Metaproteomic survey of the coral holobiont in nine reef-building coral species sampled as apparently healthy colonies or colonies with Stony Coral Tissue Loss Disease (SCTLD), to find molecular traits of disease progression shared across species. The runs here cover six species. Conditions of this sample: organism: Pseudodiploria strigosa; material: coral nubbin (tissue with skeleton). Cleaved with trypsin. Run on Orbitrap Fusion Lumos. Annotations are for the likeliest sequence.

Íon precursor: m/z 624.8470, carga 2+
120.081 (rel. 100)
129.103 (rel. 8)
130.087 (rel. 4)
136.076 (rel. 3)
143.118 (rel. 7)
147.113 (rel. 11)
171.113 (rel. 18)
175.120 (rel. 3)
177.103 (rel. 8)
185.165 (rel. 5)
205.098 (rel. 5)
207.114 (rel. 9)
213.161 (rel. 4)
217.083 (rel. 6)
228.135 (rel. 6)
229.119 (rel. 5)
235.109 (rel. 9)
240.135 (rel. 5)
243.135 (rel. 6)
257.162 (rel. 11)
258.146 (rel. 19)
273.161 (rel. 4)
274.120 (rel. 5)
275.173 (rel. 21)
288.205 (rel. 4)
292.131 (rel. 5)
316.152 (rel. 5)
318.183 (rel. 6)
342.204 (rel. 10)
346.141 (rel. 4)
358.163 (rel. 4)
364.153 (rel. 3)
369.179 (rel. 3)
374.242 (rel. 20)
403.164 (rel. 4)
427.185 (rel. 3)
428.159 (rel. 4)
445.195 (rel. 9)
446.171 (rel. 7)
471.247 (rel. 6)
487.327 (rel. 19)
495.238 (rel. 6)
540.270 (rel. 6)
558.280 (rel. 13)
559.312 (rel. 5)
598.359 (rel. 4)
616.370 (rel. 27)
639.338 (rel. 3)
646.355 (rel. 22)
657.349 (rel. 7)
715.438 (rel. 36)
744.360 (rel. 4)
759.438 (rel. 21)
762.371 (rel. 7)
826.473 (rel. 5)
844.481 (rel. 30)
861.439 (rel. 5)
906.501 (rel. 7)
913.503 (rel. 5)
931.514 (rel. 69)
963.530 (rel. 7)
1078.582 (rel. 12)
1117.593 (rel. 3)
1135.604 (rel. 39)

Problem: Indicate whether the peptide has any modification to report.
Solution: Negative.

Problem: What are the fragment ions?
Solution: y1 +K 147.113 | y2 +Q 275.173 | y3 +V 374.242 | y4 +L 487.327 | y5 +E 616.370 | y6 +V 715.438 | y7 +E 844.481 | y8 +S 931.514 | y9 +F 1078.582 | y10 +G 1135.604 | b2 +LG 171.113 | b3 +F 318.183 | b7 762.371 | y1-H2O 129.103 | y1-NH3 130.087 | y2-H2O 257.162 | y2-NH3 258.146 | y5-H2O 598.359 | y7-H2O 826.473 | y8-H2O 913.503 | y10-H2O 1117.593 | b7-H2O 744.360 | a2 143.118 | int. GF-CO 177.103 | int. LV-CO 185.165 | int. GF 205.098 | int. FS-CO 207.114 | int. LV 213.161 | int. SE 217.083 | int. VQ 228.135 | int. EV 229.119 | int. FS 235.109 | int. EL 243.135 | int. GFS-H2O 274.120 | int. GFS 292.131 | int. SEV 316.152 | int. VEL 342.204 | int. FSE-H2O 346.141 | int. EVE 358.163 | int. FSE 364.153 | int. SEVE 445.195 | int. EVEL 471.247 | F immonium 120.081

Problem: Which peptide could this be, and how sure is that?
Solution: LGFSEVELVQK, 0.99

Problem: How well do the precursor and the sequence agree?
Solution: The calculated m/z is 624.8454, so the error is +2.6 ppm.

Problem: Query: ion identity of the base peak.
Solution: For m/z 120.081, the assignment is F immonium: the immonium ion of phenylalanine.

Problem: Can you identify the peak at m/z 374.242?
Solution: m/z: 374.242 | Ion: y3 | Description: the last 3 residues (VQK), charge 1+